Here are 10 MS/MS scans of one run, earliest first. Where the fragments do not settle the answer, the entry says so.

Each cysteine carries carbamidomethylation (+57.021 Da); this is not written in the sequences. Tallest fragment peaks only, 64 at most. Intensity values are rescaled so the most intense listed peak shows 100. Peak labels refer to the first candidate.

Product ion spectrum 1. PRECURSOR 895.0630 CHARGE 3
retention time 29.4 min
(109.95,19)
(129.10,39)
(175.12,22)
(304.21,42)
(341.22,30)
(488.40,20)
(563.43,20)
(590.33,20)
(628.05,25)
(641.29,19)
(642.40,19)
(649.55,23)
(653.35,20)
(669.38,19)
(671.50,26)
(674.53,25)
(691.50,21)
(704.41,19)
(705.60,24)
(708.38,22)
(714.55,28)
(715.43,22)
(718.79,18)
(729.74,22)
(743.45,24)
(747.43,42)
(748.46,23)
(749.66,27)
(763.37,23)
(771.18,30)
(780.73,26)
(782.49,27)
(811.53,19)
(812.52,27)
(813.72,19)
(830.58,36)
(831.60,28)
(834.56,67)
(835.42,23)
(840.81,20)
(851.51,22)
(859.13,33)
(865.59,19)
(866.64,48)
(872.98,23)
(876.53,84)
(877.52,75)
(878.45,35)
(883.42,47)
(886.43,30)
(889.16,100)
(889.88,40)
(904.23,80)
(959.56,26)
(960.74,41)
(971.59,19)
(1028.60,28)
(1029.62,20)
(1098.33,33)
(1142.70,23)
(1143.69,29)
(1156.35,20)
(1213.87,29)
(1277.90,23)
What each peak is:
- H immonium, 109.95
- y1, 175.12
- y2, 304.21
- b4, 488.40
- b12-H2O++, 705.60
- b12++, 714.55
- y14++, 743.45
- y7, 747.43
- y7 isotope, 748.46
- b6, 763.37
- y8, 834.56
- y8 isotope, 835.42
- b7, 876.53
- precursor-H2O+++, 889.16
- y17++, 904.23
- b17-H2O++, 959.56
- y18++, 960.74
- y9, 971.59
- y10, 1028.60
- y10 isotope, 1029.62
- y20++, 1098.33
- y11, 1142.70
- y23++, 1277.90
Ranked matches: {"KEDDCDLPSHTELNGHSGSLGEER via the M+1 peak": "98%"}
Explained intensity: 43%; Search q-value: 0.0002; Protein: Uncharacterized protein (TGME49_272520, S8F506); Residues: 237-260; Observed mass: 2682.167 Da (M+1 peak); Residues the ladder does not order: E2-D4, C5-D6, P8-H10, T11-E12, G18-E22

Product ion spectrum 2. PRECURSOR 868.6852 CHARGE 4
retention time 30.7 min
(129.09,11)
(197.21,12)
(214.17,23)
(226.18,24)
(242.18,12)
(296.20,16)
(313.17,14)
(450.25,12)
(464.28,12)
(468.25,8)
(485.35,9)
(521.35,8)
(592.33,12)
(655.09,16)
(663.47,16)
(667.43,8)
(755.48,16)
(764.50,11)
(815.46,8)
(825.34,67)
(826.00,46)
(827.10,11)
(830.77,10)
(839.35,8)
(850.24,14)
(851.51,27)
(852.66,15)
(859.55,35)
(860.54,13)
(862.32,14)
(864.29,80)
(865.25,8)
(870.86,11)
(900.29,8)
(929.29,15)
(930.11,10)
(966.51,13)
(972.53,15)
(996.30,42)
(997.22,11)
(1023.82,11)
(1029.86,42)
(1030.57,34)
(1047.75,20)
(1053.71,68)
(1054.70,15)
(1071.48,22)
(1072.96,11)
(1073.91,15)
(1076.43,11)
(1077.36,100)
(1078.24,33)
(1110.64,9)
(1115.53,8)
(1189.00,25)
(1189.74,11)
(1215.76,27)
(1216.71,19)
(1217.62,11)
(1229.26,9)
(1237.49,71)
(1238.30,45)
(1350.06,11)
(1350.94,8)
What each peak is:
- a2, 214.17
- b2, 242.18
- b3-NH3, 296.20
- b3, 313.17
- y4, 464.28
- b5-NH3, 468.25
- b5, 485.35
- y5, 592.33
- y13++, 655.09
- y6, 663.47
- b7-H2O, 667.43
- b8-NH3, 755.48
- y7, 764.50
- y25+++, 825.34
- y17-H2O++, 826.00
- y8, 851.51
- y8 isotope, 852.66
- y27+++, 900.29
- y9, 966.51
- y29+++, 972.53
- y30+++ or y20-H2O++, 996.30
- y31+++, 1029.86
- y10, 1053.71
- y10 isotope, 1054.70
- y22++, 1076.43
- y11, 1110.64
- y24++, 1189.00
- y25++, 1237.49
- y27++, 1350.06
Ranked matches: {"QLAATAESPKPPQAASRPATTSPTGSDSTAQSTTR via the M+2 peak": "90%", "QLAATAESPKPPQ[+0.9840]AASRPATTSPTGSDSTAQSTTR via the M+1 peak": "5%"}
Either deamidation, or the instrument picked a heavier isotope.
Explained intensity: 48%; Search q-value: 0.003; Protein: Elongation of fatty acids protein (TGME49_253880, S8FDK9); Residues: 519-553; Observed mass: 3470.712 Da (M+2 peak); Residues the ladder does not order: Q1-L2, E7-S8, P9-K10, P12-Q13, A14-S22, P23-T24, S32-R35

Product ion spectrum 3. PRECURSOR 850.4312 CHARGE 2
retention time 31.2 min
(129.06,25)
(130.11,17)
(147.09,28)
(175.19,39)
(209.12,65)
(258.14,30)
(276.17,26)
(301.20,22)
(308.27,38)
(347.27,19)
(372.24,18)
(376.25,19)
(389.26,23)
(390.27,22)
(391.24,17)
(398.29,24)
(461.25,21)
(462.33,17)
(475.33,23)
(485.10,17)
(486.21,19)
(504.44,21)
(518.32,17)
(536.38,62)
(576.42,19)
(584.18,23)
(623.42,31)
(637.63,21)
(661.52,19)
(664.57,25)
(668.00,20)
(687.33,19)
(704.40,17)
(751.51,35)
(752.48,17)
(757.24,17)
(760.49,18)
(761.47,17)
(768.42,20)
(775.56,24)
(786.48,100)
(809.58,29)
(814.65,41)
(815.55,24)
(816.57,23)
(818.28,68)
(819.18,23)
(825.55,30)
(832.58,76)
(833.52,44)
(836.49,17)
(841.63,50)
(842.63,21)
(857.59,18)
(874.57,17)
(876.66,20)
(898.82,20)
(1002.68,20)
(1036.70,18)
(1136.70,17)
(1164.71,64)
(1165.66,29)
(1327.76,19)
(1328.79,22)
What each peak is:
- y1-H2O, 129.06
- y1, 147.09
- b2, 209.12
- y2-H2O, 258.14
- y2, 276.17
- b3, 308.27
- y3, 347.27
- b5, 584.18
- y7, 661.52
- y8, 775.56
- y15++, 814.65
- b7, 825.55
- y9, 874.57
- y10, 1002.68
Ranked matches: {"AHVM[+15.9949]EIQVNGGSIAEK via the M+1 peak": "99%"}
Explained intensity: 23%; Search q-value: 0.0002; Protein: Ribosomal protein RPL3 (RPL3, A0A125YQV2); Residues: 175-190; Observed mass: 1698.848 Da (M+1 peak); Residues the ladder does not order: M4-E5, G10-I13

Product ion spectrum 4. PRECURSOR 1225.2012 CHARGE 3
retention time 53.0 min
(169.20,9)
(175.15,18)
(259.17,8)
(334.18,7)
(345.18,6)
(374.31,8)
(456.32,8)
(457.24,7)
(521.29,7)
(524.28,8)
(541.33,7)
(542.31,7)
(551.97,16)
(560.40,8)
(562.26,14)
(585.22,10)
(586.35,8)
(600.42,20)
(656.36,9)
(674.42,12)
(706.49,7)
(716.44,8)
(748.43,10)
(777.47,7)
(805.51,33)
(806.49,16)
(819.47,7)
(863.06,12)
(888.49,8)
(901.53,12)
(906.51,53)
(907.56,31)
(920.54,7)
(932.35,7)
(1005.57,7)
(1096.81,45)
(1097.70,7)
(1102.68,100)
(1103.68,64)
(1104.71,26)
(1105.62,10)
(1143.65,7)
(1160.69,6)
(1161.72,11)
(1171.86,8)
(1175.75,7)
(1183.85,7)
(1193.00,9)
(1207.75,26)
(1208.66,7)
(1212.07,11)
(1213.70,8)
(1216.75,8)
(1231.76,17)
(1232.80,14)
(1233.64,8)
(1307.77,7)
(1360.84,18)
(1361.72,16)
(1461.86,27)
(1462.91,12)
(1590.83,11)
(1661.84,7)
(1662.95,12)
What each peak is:
- y1, 175.15
- b4, 345.18
- y4, 374.31
- b5-H2O, 456.32
- y12++, 551.97
- y6, 562.26
- b7-H2O, 656.36
- b7, 674.42
- y8, 748.43
- y9, 805.51
- y9 isotope, 806.49
- y10-H2O, 888.49
- b10-H2O, 901.53
- y10, 906.51
- y10 isotope, 907.56
- y12, 1102.68
- y12 isotope, 1103.68
- b14, 1207.75
- b14 isotope, 1208.66
- y13-H2O, 1213.70
- y13, 1231.76
- y13 isotope, 1232.80
- y14, 1360.84
- y14 isotope, 1361.72
- y15, 1461.86
- y15 isotope, 1462.91
- y16, 1590.83
- y17, 1661.84
Ranked matches: {"EAGSEEASGTGGSSVADSGEM[+15.9949]VAETEEPVTGGETSGAAR via the M+1 peak": "90%"}
Explained intensity: 62%; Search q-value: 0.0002; Protein: Corepressor complex CRC230 (CRC230, S8EVD3); Residues: 1843-1881; Observed mass: 3672.582 Da (M+1 peak); Residues the ladder does not order: E1-S4, E5-A7, S8-S14, V15-V22, P28-V29, G32-E33, T34-S35, G36-A38

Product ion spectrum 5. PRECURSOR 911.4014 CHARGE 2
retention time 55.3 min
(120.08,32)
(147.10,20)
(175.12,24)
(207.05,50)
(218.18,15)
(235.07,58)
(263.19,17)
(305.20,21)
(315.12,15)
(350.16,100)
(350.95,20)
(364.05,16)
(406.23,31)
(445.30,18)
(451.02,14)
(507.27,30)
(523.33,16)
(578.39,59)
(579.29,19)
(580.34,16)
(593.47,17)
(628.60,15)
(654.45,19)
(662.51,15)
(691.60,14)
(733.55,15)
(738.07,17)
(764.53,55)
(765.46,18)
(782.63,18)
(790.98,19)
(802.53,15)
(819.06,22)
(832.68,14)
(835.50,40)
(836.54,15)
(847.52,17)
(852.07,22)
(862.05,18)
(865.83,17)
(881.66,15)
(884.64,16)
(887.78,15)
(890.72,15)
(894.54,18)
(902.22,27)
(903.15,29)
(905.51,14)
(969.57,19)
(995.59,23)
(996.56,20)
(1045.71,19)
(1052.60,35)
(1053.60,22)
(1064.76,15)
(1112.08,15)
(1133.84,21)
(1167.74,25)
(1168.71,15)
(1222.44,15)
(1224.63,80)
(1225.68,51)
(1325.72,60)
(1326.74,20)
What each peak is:
- F immonium, 120.08
- y1, 147.10
- a2, 207.05
- y2, 218.18
- b2, 235.07
- y3, 305.20
- b3, 350.16
- y4, 406.23
- y5, 507.27
- y6, 578.39
- y6 isotope, 579.29
- y8, 764.53
- y8 isotope, 765.46
- y9, 835.50
- y9 isotope, 836.54
- y10, 995.59
- y11, 1052.60
- y11 isotope, 1053.60
- y12, 1167.74
- y12 isotope, 1168.71
- y13, 1224.63
- y13 isotope, 1225.68
- y14, 1325.72
- y14 isotope, 1326.74
Ranked matches: {"SFDFTGN[+0.9840]GCASVATTSAK": "95%"}
Explained intensity: 56%; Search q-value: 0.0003; Protein: Uncharacterized protein (TGME49_255160, S8F0C2); Residues: 375-392; Observed mass: 1820.788 Da; Residues the ladder does not order: S1-F2, S11-V12

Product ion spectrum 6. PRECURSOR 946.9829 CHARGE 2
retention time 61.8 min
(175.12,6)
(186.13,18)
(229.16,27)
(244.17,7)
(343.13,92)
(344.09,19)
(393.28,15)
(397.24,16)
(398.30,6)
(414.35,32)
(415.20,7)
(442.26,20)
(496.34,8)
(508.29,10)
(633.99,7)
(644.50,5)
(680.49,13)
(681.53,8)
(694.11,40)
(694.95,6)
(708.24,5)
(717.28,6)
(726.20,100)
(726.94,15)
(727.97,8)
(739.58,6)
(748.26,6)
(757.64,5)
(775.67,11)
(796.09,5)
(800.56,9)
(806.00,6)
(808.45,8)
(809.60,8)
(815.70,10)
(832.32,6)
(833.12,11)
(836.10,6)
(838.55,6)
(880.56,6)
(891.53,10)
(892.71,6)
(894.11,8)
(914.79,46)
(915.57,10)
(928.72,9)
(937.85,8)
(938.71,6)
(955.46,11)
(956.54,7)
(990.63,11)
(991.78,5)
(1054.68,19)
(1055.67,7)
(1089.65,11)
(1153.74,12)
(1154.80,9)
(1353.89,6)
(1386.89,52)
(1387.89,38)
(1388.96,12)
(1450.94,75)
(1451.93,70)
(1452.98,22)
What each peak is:
- y1, 175.12
- b2, 229.16
- b3, 343.13
- y3, 393.28
- a4, 414.35
- b4, 442.26
- y4, 508.29
- y11++, 633.99
- y6, 680.49
- y13++, 726.20
- b7, 739.58
- y14++, 775.67
- y7, 808.45
- b8, 838.55
- y8, 955.46
- y8 isotope, 956.54
- y9, 1054.68
- y9 isotope, 1055.67
- y10, 1153.74
- y10 isotope, 1154.80
- y12, 1353.89
- y13, 1450.94
- y13 isotope, 1451.93
Ranked matches: {"VENVPSLVVM[+15.9949]KGDDAFR via the M+1 peak": "99%"}
Explained intensity: 53%; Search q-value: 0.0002; Protein: Thioredoxin domain-containing protein (TGME49_201800, A0A125YM53); Residues: 187-203; Observed mass: 1891.951 Da (M+1 peak); Residues the ladder does not order: V1-E2, G12-D13, A15-F16

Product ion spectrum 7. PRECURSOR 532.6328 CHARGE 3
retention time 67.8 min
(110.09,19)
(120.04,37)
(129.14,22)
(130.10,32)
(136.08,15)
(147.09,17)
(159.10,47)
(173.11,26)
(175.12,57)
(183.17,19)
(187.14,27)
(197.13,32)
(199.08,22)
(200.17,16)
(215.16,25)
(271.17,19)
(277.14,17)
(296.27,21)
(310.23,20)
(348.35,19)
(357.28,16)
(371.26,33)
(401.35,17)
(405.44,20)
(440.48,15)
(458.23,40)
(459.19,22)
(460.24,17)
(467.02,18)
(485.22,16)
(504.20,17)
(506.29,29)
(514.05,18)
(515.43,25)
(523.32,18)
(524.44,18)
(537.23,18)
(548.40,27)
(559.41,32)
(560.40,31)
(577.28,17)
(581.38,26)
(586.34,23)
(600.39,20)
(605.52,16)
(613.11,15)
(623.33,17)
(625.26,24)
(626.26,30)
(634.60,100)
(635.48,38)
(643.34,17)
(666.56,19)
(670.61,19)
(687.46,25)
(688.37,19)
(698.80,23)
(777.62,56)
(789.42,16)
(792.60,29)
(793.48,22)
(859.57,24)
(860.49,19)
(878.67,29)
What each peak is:
- y1, 175.12
- a2, 187.14
- b2-H2O, 197.13
- b2, 215.16
- b3-H2O, 310.23
- y3, 371.26
- y4, 458.23
- y10++, 537.23
- y5, 559.41
- b12++, 613.11
- b6, 623.33
- y12++, 634.60
- y6, 687.46
- y8, 859.57
Ranked matches: {"LTLPPTLGDQTSPVR via the M+1 peak": "99%"}
Explained intensity: 29%; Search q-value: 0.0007; Protein: Protein kinase (TGME49_231070, S8F667); Residues: 502-516; Observed mass: 1594.877 Da (M+1 peak); Residues the ladder does not order: L1-T2, G8-D9, P13-V14

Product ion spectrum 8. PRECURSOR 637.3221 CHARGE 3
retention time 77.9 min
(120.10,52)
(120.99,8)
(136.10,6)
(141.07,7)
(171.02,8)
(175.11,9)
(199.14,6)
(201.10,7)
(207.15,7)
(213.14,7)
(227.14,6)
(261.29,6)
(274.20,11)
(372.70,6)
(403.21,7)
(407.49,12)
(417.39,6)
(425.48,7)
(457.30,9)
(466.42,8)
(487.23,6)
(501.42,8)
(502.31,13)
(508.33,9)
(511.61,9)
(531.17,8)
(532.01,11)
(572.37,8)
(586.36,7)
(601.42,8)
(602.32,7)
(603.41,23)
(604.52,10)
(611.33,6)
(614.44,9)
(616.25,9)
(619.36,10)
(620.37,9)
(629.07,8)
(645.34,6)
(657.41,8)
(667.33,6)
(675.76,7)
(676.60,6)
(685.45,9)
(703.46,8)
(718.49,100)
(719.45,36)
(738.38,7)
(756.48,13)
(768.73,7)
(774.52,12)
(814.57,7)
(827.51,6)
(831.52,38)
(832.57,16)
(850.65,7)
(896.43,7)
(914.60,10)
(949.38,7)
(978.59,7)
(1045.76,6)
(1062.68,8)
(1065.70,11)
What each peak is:
- F immonium, 120.10
- b2-H2O, 141.07
- y1, 175.11
- y2, 274.20
- y3, 403.21
- y4, 502.31
- b7-H2O, 572.37
- y5-NH3, 586.36
- y5, 603.41
- b8-H2O, 685.45
- b8, 703.46
- y6, 718.49
- y6 isotope, 719.45
- b9-H2O, 756.48
- b9, 774.52
- y7-NH3, 814.57
- b10-H2O, 827.51
- y7, 831.52
- y7 isotope, 832.57
- y8, 978.59
- y9, 1065.70
Ranked matches: {"ASETGSGLAASFLN[+0.9840]TVEVR": "99%"}
Explained intensity: 55%; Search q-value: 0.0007; Protein: Dense granule protein GRA12 (GRA12, S8GHD8); Residues: 314-332; Observed mass: 1908.944 Da; Residues the ladder does not order: A1-L8

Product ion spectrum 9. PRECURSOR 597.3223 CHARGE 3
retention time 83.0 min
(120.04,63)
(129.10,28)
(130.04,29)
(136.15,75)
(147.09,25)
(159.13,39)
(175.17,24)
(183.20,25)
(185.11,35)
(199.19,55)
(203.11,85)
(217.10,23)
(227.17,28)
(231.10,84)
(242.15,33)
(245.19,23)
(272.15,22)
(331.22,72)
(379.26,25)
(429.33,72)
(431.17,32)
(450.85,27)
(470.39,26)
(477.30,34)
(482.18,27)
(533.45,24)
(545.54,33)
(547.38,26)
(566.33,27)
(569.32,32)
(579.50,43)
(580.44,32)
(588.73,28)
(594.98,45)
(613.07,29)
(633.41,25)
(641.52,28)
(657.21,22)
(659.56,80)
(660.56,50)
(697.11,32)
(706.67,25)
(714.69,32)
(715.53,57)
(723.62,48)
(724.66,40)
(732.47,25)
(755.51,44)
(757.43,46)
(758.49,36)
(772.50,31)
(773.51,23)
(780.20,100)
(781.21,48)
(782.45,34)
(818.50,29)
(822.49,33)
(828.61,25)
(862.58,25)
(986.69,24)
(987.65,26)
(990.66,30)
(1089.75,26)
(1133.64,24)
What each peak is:
- F immonium, 120.04
- y1-H2O, 129.10
- y1-NH3, 130.04
- y1, 147.09
- a2, 203.11
- y2-NH3, 217.10
- b2, 231.10
- y3, 331.22
- y9++, 545.54
- y10++, 594.98
- y11++, 659.56
- y6, 715.53
- y12++, 723.62
- y13++, 780.20
- y7, 862.58
- y8, 990.66
- y9, 1089.75
Ranked matches: {"TELQEVVQFLRDPSK via the M+1 peak": "99%"}
Explained intensity: 36%; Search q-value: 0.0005; Protein: Membrane protein FtsH1 (TGME49_259260, S8F7C1); Residues: 361-375; Observed mass: 1788.945 Da (M+1 peak); Residues the ladder does not order: T1-E2, L10-D12, P13-S14

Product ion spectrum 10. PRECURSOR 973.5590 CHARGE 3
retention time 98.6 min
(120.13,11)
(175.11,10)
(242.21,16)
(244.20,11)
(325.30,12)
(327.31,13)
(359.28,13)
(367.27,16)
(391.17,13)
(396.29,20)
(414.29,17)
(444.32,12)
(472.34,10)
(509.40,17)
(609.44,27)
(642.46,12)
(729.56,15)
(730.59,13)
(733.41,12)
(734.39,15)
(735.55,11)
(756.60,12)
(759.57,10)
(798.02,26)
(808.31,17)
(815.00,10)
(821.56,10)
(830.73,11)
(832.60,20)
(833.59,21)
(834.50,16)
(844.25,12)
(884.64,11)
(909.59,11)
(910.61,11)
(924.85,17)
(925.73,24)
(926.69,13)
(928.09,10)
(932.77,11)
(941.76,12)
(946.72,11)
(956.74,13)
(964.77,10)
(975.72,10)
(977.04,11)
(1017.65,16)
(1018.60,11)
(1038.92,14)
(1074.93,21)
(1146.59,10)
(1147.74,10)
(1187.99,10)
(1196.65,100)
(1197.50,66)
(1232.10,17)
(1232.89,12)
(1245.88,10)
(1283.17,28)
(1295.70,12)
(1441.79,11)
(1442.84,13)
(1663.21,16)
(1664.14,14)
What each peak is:
- F immonium, 120.13
- b3, 242.21
- b6-H2O, 509.40
- y8, 924.85
- y19++, 1038.92
- y22++, 1196.65
- y23++, 1232.10
- y15, 1663.21
- y15 isotope, 1664.14
Ranked matches: {"ALGITAPFAQVGEPLLTTGRPPPPLYLK via the M+1 peak": "65%", "another sequence or form": "35%"}
Observed mass: 2917.655 Da (M+1 peak)

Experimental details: The sample derives from Toxoplasma gondii. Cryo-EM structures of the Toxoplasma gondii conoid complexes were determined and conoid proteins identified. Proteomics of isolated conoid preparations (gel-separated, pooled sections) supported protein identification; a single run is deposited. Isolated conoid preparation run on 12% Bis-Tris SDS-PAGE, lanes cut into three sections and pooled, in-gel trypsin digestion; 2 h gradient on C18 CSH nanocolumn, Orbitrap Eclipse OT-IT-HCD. Proteolysis was carried out with trypsin. MS used: Orbitrap Eclipse. Fragments were measured at unit resolution, so match them within 0.5 m/z.